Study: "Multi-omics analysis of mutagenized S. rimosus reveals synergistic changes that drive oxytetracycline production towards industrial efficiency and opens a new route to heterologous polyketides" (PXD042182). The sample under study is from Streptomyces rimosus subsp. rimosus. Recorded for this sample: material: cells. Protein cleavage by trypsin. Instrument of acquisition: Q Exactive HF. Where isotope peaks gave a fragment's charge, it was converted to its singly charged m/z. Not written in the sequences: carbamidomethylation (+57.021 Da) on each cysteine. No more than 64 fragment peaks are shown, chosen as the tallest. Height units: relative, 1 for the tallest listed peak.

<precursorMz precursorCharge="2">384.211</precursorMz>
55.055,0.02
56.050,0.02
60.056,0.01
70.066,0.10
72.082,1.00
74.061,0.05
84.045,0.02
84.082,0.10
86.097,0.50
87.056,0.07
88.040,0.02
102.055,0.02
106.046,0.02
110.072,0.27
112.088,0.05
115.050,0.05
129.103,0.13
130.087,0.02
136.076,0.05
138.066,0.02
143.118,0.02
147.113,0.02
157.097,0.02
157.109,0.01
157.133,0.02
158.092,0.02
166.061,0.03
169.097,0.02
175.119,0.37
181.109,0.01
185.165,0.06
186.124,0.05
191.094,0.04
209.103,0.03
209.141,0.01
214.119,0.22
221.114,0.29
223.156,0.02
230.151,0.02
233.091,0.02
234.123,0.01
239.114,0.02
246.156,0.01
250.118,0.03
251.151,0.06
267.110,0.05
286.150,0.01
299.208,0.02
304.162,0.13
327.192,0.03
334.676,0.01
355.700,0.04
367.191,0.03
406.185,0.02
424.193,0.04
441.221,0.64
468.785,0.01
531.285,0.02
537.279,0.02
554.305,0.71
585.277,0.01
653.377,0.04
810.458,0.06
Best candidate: GGVIHER [90%]; else GGVLHER [5%]
The sequence fits with Ile and with Leu.
Modified residues: none
Elemental formula: C32H54N12O10
Share of listed intensity explained: 78%
Backbone bonds with an ion: 6 of 6
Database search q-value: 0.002
Order not shown by the fragments: none
Peak annotations (first sequence):
  72.082 V immonium
  84.045 E-H2O immonium
  86.097 L/I immonium
  87.056 a2
  102.055 E immonium
  110.072 H immonium
  112.088 R-NH3 immonium
  115.050 b2
  129.103 int GV-CO
  157.097 int GV
  157.109 y1-H2O
  158.092 y1-NH3
  175.119 y1
  186.124 a3
  214.119 b3
  223.156 int IH-CO
  239.114 int HE-CO
  251.151 int IH
  267.110 int HE
  286.150 y2-H2O
  304.162 y2
  327.192 y5²⁺
  355.700 y6²⁺
  424.193 y3-NH3
  441.221 y3
  537.279 y4-NH3
  554.305 y4
  653.377 y5